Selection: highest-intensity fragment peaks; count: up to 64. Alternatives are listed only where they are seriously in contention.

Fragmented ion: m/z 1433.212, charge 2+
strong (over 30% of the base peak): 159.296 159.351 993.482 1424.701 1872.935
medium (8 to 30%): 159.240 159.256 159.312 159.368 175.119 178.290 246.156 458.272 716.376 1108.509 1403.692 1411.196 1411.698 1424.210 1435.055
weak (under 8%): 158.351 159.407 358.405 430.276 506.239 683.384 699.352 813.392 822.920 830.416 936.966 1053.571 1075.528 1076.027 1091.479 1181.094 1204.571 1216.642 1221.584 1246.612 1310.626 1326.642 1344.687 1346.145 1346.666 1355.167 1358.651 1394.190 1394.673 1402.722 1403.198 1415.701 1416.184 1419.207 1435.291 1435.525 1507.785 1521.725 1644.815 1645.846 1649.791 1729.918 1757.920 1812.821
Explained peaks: 175.119 y1; 246.156 y2; 506.239 y4; 716.376 y6; 830.416 y7; 993.482 y8; 1108.509 y9; 1221.584 y10; 1358.651 y11; 1521.725 y12; 1649.791 y13; 1812.821 y14; 1204.571 y19^2; 458.272 b4; 683.384 b6; 1053.571 b9; 1216.642 b10; 1344.687 b11; 1507.785 b12; 1644.815 b13; 822.920 b13^2; 1757.920 b14; 1872.935 b15; 936.966 b15^2; 1075.528 b17^2; 1310.626 b21^2; 1346.145 b22^2; 699.352 y6-NH3; 813.392 y7-NH3; 1091.479 y9-NH3; 430.276 a4; 1729.918 a14; 1424.210 precursor-H2O^2; 1424.701 precursor-NH3^2; 1076.027 b17^2 iso1
Best match: LTSRPQWALYQYHIDYNPLMEAR
Estimated probability: 0.99
Competing matches: none
Modifications: none | Molecular formula: C131H193N35O36S | Calculated monoisotopic mass: 2864.4068 Da | Bond coverage: 14 of 22 | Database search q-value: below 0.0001 | Protein match: Piwi-like protein 1 (Piwil1, Q9JMB7) | Residues: 122-144 | Organism: Mus musculus

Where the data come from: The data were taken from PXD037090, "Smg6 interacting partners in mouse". The origin of the sample is Mus musculus. Experimental condition: material: chromatoid body from testis; genotype: Smg6 germ-cell conditional knockout (Ngn3-Cre); extract: DDX4 immunoprecipitation (chromatoid body isolation). Digestion enzyme: trypsin. The spectra come from LTQ Orbitrap Elite, and fragmentation was by HCD.